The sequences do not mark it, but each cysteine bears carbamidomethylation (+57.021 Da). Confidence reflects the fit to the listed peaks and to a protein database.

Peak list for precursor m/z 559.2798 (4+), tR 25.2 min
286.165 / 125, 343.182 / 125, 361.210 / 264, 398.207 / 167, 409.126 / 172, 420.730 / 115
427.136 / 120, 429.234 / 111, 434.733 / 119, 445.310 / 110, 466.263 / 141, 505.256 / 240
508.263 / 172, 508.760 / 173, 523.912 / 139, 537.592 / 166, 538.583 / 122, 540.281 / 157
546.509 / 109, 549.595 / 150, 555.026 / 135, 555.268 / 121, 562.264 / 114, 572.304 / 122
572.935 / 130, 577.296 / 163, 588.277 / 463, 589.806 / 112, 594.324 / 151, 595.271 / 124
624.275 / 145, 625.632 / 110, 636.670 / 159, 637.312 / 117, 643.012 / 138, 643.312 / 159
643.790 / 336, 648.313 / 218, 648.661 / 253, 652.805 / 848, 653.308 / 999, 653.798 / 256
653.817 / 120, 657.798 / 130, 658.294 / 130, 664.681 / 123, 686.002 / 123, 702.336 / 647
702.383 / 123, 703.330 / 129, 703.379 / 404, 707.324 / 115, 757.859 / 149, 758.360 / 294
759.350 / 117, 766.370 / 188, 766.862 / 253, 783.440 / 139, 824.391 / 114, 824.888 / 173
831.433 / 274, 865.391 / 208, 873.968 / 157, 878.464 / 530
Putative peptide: YKPVTNQVECHPYLTQEK
Probability correct: 0.90
Modifications: only the fixed ones
Precursor error: +2.8 ppm
Intensity explained: 52%
Backbone bonds with an ion: 8 of 17
Precursor neutral mass: 2233.090 Da
Residues whose order the peaks leave open: Y1-K2, P3-N6, P12-L14, T15-K18
Ion assignments:
| m/z | ion |
|---|---|
| 505.256 | y4 |
| 878.464 | y7 |
| 508.263 | y8 2+ |
| 588.277 | y9 2+ |
| 652.805 | y10 2+ |
| 702.336 | y11 2+ |
| 766.370 | y12 2+ |
| 648.313 | y16 3+ |
| 703.379 | b6 |
| 831.433 | b7 |
| 643.790 | y10-H2O 2+ |
| 757.859 | y12-NH3 2+ |
| 865.391 | y14-NH3 2+ |
| 572.304 | b5-NH3 |
| 286.165 | b5-H2O 2+ |
| 343.182 | b6-H2O 2+ |
| 555.026 | precursor-NH3 4+ |
| 409.126 | internal-ECH-H2O |
| 427.136 | internal-ECH |
| 540.281 | internal-PVTNQ |
| 508.760 | y8 2+ iso1 |
| 653.308 | y10 2+ iso1 |

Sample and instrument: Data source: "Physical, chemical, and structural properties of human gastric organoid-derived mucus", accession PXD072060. Organisms in this study: Homo sapiens and Sus scrofa domesticus. The proteins had been digested by trypsin. What were the spectra measured on? Bruker Daltonics timsTOF series.